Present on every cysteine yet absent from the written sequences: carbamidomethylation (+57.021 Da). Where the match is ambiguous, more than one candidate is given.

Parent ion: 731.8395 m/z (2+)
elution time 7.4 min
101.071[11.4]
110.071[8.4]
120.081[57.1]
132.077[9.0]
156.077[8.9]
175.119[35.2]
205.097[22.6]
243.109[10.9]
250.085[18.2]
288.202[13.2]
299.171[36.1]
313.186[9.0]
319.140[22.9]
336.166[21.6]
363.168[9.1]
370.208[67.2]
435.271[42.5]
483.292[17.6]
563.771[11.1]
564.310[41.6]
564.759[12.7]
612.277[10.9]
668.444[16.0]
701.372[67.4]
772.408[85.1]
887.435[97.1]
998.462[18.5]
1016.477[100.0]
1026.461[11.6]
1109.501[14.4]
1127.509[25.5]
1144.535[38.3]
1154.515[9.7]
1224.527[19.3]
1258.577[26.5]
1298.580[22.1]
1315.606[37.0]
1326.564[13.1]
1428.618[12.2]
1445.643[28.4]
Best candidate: FGNQEDAHEFLR (99%)
Elemental formula: C64H91N19O21
Theoretical neutral mass: 1461.6637 Da
Error: +0.5 ppm
Backbone bonds with an ion: 11 of 11
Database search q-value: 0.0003
Precursor neutral mass: 1461.664 Da
Residues whose order the peaks leave open: none
Assigned peaks: {"101.071": "immonium Q", "110.071": "immonium H", "120.081": "immonium F", "175.119": "y1", "205.097": "b2", "243.109": "int. NQ", "288.202": "y2", "319.140": "b3", "435.271": "y3", "563.771": "y9-H2O 2+", "564.310": "y4", "701.372": "y5", "772.408": "y6", "887.435": "y7", "998.462": "y8-H2O", "1016.477": "y8", "1127.509": "y9-NH3", "1144.535": "y9", "1258.577": "y10", "1298.580": "y11-NH3", "1315.606": "y11"}

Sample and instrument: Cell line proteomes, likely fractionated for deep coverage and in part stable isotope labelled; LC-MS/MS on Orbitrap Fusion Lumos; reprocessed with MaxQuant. Protein cleavage by trypsin. Note that the instrument was Orbitrap Fusion Lumos.